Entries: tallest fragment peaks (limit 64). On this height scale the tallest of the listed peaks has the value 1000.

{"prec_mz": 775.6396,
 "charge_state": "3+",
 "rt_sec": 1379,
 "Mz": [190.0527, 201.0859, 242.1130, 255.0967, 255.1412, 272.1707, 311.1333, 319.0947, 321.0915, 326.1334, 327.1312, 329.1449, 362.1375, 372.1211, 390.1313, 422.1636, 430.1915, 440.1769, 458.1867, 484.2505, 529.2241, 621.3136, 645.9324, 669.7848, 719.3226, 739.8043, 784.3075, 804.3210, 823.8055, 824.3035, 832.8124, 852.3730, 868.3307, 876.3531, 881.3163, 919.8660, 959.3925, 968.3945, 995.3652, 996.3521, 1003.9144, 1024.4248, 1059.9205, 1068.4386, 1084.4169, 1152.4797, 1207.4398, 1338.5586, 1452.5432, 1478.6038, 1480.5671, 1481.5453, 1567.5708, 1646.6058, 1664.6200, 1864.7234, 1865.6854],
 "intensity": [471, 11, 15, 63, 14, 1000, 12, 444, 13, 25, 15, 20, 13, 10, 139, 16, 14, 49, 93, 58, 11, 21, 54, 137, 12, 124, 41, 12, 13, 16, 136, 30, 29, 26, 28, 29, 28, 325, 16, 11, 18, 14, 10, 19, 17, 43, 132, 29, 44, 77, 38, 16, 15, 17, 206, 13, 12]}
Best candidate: [+42.0106]-M[+15.9949]EAPSGSEPGGDGAGDC[+57.0215]AHPDPR
How sure: confident
Other candidates: none
Mods: acetylation on the N-terminus, oxidation on M1 and carbamidomethylation on C17; Molecular formula: C91H137N29O39S2; Theoretical neutral mass: 2323.9070 Da; Precursor error: -4.3 ppm; Explained intensity: 75%; Bonds covered: 13 of 22; Source protein: Phosphatidylinositol 3,4,5-trisphosphate-dependent Rac exchanger 1 protein (PREX1, Q8TCU6); Position in protein: 1-23; Precursor neutral mass: 2323.897 Da; Residues whose order the peaks leave open: G6-S7, P9-D12, G13-A14, G15-D16, C17-A18, P20-D21, P22-R23
Identified fragments: 190.0527 -> b_1, 201.0859 -> int EA, 242.1130 -> int PSG, 255.0967 -> b_2-CH4SO, 255.1412 -> y_2-NH3, 272.1707 -> y_2, 319.0947 -> b_2, 326.1334 -> b_3-CH4SO, 327.1312 -> int PGGD, 329.1449 -> int PSGS, 362.1375 -> a_3, 372.1211 -> b_3-H2O, 390.1313 -> b_3, 458.1867 -> int PSGSE, 484.2505 -> y_4, 621.3136 -> y_5, 645.9324 -> y_20^3, 739.8043 -> y_15^2, 804.3210 -> y_16^2, 852.3730 -> y_7, 876.3531 -> y_18^2, 919.8660 -> y_19^2, 959.3925 -> y_20-H2O^2, 968.3945 -> y_20^2, 1003.9144 -> y_21^2, 1024.4248 -> y_9, 1059.9205 -> y_22-NH3^2, 1068.4386 -> y_22^2, 1152.4797 -> y_11, 1478.6038 -> y_15

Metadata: The sample derives from Homo sapiens. Sample conditions: strain: BT-474; material: cultured breast cancer cells; extract: full proteome, hydrophilic strong anion exchange fractionation; fraction: 16. Protease for the digest: trypsin. Tandem mass spectra were obtained by HCD.